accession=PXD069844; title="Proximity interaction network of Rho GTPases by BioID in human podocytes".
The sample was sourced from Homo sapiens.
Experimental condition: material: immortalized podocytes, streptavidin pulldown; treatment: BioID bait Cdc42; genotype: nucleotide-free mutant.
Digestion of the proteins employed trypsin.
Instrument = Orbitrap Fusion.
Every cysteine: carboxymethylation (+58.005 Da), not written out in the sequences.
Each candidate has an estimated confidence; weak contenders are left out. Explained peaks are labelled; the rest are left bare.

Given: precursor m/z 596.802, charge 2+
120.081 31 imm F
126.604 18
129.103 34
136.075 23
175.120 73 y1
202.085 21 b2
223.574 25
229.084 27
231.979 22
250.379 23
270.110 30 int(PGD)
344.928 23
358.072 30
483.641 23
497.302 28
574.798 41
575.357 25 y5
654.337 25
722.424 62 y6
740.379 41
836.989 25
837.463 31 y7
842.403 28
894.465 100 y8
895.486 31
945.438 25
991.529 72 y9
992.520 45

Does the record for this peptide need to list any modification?
No, nothing to report.

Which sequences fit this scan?
SNPGDFTLSVR 0.99

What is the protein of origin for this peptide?
Tyrosine-protein phosphatase non-receptor type 11 (PTPN11, Q06124), residues 36 to 46.

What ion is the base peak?
What appears at m/z 894.465 is y8, namely the last 8 residues (GDFTLSVR), charge 1+.

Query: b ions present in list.
b2.